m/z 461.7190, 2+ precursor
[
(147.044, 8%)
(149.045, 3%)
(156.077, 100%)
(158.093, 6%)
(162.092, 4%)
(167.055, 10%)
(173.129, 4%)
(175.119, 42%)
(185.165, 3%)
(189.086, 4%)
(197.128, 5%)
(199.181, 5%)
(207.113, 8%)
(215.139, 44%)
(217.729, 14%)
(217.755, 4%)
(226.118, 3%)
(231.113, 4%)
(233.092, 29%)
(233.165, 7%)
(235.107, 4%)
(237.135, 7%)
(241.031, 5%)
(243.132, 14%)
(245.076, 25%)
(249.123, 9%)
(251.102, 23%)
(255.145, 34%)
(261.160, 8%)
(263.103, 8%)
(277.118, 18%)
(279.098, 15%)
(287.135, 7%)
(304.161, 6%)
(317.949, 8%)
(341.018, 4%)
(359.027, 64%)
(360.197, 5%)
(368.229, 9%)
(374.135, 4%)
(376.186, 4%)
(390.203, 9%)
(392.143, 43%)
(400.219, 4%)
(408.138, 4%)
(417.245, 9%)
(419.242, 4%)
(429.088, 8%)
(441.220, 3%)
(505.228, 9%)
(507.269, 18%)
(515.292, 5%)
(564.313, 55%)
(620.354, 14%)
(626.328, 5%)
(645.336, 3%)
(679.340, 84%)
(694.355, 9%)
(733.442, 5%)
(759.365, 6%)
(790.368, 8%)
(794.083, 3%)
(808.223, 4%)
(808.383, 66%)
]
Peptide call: YDEFLVH 99%
Elemental formula: C44H59N9O13 | Calculated mass: 921.4232 Da | Error: +0.2 ppm | Intensity explained: 28% | Species: Homo sapiens | Termini: one end was not made by the enzyme | Stretches of unproven order: none
Peak annotations:
* 156.077 = y1
* 255.145 = y2
* 368.229 = y3
* 515.292 = y4
* 759.365 = y6
* 279.098 = b2
* 408.138 = b3
* 237.135 = y2-H2O
* 626.328 = y5-H2O
* 251.102 = a2
* 374.135 = int(DEF-H2O)
* 390.203 = int(EFL)
* 392.143 = int(DEF)
* 505.228 = int(DEFL)

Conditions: Species sampled: Homo sapiens. Experimental condition: material: cells; extract: streptavidin pull-down of biotinylated proteins. Digestion enzyme: trypsin. MS/MS acquired on Q Exactive HF. These are deconvoluted peaks, so an ion of higher charge, the precursor included, can appear at its 1+ m/z.